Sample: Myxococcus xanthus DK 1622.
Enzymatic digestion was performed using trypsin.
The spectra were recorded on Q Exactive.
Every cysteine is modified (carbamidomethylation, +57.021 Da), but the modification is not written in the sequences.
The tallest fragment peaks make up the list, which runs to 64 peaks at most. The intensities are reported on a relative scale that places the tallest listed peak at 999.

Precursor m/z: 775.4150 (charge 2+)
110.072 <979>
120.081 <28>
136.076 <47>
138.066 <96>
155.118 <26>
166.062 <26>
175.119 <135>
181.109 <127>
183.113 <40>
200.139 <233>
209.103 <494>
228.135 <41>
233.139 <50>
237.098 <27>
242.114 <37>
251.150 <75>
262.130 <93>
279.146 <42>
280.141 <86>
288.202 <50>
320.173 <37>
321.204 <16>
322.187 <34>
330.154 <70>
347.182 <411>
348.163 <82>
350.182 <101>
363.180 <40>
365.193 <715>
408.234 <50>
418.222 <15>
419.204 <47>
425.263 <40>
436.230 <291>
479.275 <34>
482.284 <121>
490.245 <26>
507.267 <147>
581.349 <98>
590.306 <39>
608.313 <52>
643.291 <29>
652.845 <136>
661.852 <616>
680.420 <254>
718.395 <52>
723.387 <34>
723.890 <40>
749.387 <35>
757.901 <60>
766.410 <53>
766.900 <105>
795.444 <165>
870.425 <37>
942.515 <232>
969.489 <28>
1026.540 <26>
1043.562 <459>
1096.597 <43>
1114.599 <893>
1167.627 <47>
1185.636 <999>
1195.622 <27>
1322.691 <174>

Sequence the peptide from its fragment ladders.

Charge 2+ and m/z 775.4150 put the neutral mass of the precursor at 1548.815 Da.

The y ions, taken from the C-terminus, build up from water plus a proton (19.018):
y1 175.119: +156.101 = R
y2 288.202: +113.083 = L/I
y3 425.263: +137.061 = H
y4 482.284: +57.021 = G
y5 581.349: +99.065 = V
y6 680.420: +99.071 = V
y7 795.444: +115.024 = D
y8 942.515: +147.071 = F
y9 1043.562: +101.047 = T
y10 1114.599: +71.037 = A
y11 1185.636: +71.037 = A
y12 1322.691: +137.055 = H
Taking the last y ion from MH+ leaves 227.13 = a gap that may be A + R, or L/I + N, or Q + V (this step gives no order)

From a start of one proton (1.007), the b ions read from the N-terminal end:
b2 228.135: +227.128 = a gap that may be A + R, or L/I + N, or Q + V (this step gives no order)
b3 365.193: +137.058 = H
b4 436.230: +71.037 = A
b5 507.267: +71.037 = A
b6 608.313: +101.046 = T
b 969.489: +361.176 = an unresolved gap

Partial sequence: [227.128 Da]HAATFDVVGHLR. L is written for L/I.

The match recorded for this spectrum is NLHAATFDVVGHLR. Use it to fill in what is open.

NL accounts for the 227.128 gap (calc. 227.127).
Whole peptide: calculated 1548.816 Da, measured 1548.815.

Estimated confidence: very strong, 99%
Fragment matches:
| m/z | ion |
|---|---|
| 1185.636 | y11+ |
| 110.072 | H immonium |
| 1114.599 | y10+ |
| 365.193 | b3+ |
| 661.852 | y12++ |
| 209.103 | int HA |
| 1043.562 | y9+ |
| 347.182 | b3-H2O+ |
| 436.230 | b4+ |
| 680.420 | y6+ |
| 200.139 | a2+ |
| 942.515 | y8+ |
| 1322.691 | y12+ |
| 795.444 | y7+ |
| 507.267 | b5+ |
| 652.845 | y12-H2O++ |
| 175.119 | y1+ |
| 181.109 | int HA-CO |
| 482.284 | y4+ |
| 766.900 | prec-NH3++ |
| 581.349 | y5+ |
| 280.141 | int HAA |
| 348.163 | b3-NH3+ |
| 251.150 | int LH |
| 766.410 | prec-H2O++ |
| 608.313 | b6+ |
| 718.395 | y13++ |
| 288.202 | y2+ |
| 408.234 | y3-NH3+ |
| 419.204 | b4-NH3+ |
| 1167.627 | y11-H2O+ |
| 1096.597 | y10-H2O+ |
| 228.135 | b2+ |
| 425.263 | y3+ |
| 590.306 | b6-H2O+ |
| 479.275 | a5+ |
| 322.187 | int LHA |
| 969.489 | b9+ |
| 120.081 | F immonium |
| 1026.540 | y9-NH3+ |
| 490.245 | b5-NH3+ |
| 418.222 | b4-H2O+ |